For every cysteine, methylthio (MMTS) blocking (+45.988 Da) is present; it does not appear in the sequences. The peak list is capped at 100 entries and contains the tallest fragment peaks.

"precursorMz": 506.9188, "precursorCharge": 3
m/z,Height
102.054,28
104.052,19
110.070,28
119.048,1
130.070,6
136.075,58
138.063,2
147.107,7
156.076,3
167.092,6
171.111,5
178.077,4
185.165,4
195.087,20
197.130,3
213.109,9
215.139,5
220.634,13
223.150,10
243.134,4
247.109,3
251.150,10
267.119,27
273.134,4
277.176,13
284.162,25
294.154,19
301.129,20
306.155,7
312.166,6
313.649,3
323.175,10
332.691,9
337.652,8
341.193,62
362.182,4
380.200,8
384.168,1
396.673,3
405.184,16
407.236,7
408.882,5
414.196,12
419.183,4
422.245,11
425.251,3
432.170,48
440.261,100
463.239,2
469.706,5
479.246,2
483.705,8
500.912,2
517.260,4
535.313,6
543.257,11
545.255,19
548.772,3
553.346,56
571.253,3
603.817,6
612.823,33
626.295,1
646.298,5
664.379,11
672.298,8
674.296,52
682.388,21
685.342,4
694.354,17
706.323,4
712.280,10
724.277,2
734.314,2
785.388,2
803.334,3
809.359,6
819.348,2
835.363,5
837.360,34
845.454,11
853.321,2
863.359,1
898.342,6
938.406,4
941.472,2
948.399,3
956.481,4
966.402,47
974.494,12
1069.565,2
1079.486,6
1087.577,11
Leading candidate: MYHIEYEIVGHK
Match confidence: very strong
Modifications: none; Calculated mass: 1517.7337 Da; Matched intensity: 79%; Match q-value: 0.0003; Species: Heligmosomoides polygyrus; Observed mass: 1517.735 Da; Order not shown by the fragments: G10-K12
Peak labels: E immonium at 102.054; M immonium at 104.052; H immonium at 110.070; Y immonium at 136.075; internal GH-CO at 167.092; internal GH at 195.087; internal IE-CO at 215.139; y4^2 at 220.634; internal IE at 243.134; internal HI at 251.150; a2 at 267.119; b4^2 at 273.134; y5^2 at 277.176; internal VGH at 294.154; internal YH at 301.129; y6-H2O^2 at 332.691; b5^2 at 337.652; y3 at 341.193; y10^3 at 408.882; b6^2 at 419.183; b3 at 432.170; y4 at 440.261; y11^3 at 463.239; b7^2 at 483.705; prec-H2O^3 at 500.912; a4 at 517.260; internal YHIE at 543.257; b4 at 545.255; y5 at 553.346; y10-H2O^2 at 603.817; y10^2 at 612.823; a5 at 646.298; y6-H2O at 664.379; b5 at 674.296; y6 at 682.388; y11-H2O^2 at 685.342; y11^2 at 694.354; a6 at 809.359; b6-H2O at 819.348; b6 at 837.360; y7 at 845.454; a7 at 938.406; b7-H2O at 948.399; y8-H2O at 956.481; b7 at 966.402; y8 at 974.494; y9-H2O at 1069.565; b8 at 1079.486; y9 at 1087.577

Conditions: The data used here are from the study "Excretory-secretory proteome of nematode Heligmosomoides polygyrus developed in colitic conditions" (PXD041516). The sample material stems from Heligmosomoides polygyrus bakeri. The sample: material: excretory-secretory products; time: L4 stage (6 days post infection). The digesting enzyme was trypsin. Which instrument? LTQ Orbitrap Elite.